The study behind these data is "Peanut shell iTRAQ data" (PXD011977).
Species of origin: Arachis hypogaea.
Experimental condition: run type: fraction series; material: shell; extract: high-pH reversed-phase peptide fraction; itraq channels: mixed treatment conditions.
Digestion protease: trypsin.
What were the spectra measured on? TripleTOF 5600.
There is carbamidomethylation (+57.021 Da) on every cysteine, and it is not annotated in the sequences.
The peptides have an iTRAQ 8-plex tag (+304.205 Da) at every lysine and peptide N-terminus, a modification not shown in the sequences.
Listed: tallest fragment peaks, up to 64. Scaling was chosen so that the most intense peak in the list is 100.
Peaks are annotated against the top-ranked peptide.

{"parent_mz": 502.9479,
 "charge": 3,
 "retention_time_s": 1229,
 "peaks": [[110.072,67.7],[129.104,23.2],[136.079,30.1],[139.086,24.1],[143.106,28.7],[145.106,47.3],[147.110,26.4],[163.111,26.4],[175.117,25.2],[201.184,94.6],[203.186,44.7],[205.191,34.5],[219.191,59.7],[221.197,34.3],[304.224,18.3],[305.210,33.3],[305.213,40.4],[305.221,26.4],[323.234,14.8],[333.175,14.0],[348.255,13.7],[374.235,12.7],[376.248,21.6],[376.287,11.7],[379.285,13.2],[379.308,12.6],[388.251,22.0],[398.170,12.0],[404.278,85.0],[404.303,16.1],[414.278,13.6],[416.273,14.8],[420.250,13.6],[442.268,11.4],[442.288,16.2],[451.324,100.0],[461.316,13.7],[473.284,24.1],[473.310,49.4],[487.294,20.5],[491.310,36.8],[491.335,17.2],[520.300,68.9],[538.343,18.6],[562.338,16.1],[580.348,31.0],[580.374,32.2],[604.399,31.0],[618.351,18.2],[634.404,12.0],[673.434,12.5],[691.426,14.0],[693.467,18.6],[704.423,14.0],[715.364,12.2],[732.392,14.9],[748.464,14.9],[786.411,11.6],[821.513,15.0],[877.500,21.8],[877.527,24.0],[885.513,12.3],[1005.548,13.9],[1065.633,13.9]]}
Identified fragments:
| m/z | ion |
|---|---|
| 175.117 | y(1) |
| 305.210 | whole tag |
| 487.294 | y(4) |
| 520.300 | b(2) |
| 618.351 | y(5) |
| 704.423 | b(4) |
| 715.364 | y(6)-NH3 |
| 732.392 | y(6) |
Hits:
  TNLAANMAQLR 90%
Formula: C56[13C]7H111N20[15N]O19S | Precursor error: -4.8 ppm | Bonds covered: 6 of 10 | Residues the ladder does not order: T1-N2, L3-A4, A8-L10